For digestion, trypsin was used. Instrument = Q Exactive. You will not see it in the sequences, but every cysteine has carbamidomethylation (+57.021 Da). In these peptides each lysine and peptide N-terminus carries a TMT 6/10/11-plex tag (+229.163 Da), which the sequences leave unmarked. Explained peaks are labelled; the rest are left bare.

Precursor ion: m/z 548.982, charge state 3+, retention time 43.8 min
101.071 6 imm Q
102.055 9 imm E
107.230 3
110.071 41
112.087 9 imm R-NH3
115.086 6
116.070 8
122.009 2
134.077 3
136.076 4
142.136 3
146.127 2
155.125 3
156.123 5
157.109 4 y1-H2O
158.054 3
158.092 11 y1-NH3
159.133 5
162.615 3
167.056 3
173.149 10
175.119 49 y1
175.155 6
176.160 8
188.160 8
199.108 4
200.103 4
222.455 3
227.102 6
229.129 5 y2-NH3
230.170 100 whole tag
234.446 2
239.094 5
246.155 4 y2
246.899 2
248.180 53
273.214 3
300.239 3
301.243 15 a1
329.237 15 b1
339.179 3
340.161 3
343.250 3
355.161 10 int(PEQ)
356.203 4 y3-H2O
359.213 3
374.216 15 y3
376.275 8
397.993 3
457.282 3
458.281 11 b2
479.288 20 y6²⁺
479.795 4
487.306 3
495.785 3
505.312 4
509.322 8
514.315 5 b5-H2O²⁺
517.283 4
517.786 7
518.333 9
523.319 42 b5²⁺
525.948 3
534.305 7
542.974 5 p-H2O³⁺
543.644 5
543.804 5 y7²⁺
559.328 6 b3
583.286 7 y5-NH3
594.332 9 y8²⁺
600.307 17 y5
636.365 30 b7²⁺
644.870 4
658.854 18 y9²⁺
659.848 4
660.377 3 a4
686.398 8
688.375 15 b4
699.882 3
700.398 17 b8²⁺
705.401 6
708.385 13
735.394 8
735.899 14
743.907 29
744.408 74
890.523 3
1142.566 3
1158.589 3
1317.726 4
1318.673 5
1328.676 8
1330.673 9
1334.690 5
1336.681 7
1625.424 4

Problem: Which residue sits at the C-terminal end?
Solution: R = arginine.

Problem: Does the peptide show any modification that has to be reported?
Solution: None to report.

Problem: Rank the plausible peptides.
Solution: VETEKPEQAR
Confidence: confident, 99%

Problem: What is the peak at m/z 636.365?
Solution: m/z 636.365 represents b7²⁺, namely the first 7 residues (VETEKPE), charge 2+.

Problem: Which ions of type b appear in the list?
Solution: b1, b2, b3, b4, b5, b7 and b8.

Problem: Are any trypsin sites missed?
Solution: None.

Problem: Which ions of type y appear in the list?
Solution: y1, y2, y3, y5, y6, y7, y8 and y9.